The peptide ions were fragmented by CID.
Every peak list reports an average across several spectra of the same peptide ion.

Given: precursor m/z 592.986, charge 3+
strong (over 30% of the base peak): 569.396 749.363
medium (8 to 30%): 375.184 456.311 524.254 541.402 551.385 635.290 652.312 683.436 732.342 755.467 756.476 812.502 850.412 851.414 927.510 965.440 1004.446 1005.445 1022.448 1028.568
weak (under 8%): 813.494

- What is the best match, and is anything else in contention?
  KLTIIWGDTPQYWR
Est. probability: 0.99

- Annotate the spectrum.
  y3 524.254
y4 652.312
y5 749.363
y5^2 375.184
y6 850.412
y7 965.440
y8 1022.448
b4 456.311
b5 569.396
b6 755.467
b7 812.502
b8 927.510
b9 1028.568
y4-NH3 635.290
y5-NH3 732.342
y8-H2O 1004.446
y8-NH3 1005.445
b5-H2O 551.385
a5 541.402
b7 13C 813.494
y6 13C 851.414

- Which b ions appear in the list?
  b4, b5, b6, b7, b8 and b9.